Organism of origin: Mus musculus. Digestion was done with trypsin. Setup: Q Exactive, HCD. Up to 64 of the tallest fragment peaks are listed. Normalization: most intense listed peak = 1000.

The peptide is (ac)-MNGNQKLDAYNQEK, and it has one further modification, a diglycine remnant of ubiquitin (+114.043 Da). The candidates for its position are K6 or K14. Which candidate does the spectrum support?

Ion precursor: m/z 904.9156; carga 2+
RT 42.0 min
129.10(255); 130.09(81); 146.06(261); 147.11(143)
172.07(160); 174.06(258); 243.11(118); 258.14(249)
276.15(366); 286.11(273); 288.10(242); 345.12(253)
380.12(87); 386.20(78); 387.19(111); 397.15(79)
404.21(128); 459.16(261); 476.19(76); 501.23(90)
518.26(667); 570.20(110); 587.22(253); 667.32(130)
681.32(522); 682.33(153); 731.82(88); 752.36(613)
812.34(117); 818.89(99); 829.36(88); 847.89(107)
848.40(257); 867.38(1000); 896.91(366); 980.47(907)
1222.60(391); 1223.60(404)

With the modification at K6, the peptide reads (ac)-MNGNQK(gg)LDAYNQEK. Checked against y5 at 681.32, y7 at 867.38 and y8 at 980.47: K6 fits, no fit for K14.

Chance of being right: 99%
Peak labels:
mz,ion
129.10,y1-H2O
130.09,y1-NH3
146.06,a1
147.11,y1
172.07,int(NG)
174.06,b1
243.11,int(NQ)
258.14,y2-H2O
276.15,y2
286.11,int(NGN)
288.10,b2
345.12,b3
386.20,y3-H2O
387.19,y3-NH3
404.21,y3
459.16,b4
501.23,y4-NH3
518.26,y4
570.20,b5-NH3
587.22,b5
667.32,y10-NH3^2
681.32,y5
752.36,y6
812.34,b6-NH3
829.36,b6
867.38,y7
980.47,y8
1222.60,y9
1223.60,y9+i